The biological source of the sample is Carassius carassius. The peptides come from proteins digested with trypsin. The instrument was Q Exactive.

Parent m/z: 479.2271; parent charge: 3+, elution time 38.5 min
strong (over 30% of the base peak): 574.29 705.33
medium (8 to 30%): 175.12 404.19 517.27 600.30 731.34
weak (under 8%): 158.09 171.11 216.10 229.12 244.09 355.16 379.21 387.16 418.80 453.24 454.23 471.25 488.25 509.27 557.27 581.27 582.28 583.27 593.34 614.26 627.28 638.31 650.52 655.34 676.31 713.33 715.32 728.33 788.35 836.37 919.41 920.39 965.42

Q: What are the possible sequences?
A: NEKVEMMGLNDR - 99%

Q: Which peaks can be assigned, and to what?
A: 175.12 y1 | 404.19 y3 | 517.27 y4 | 574.29 y5 | 705.33 y6 | 836.37 y7 | 965.42 y8 | 244.09 b2 | 471.25 b4 | 600.30 b5 | 731.34 b6 | 158.09 y1-NH3 | 387.16 y3-NH3 | 557.27 y5-NH3 | 355.16 b3-NH3 | 453.24 b4-H2O | 454.23 b4-NH3 | 582.28 b5-H2O | 583.27 b5-NH3 | 713.33 b6-H2O | 216.10 a2 | 171.11 int GL | 229.12 int VE | 488.25 int KVEM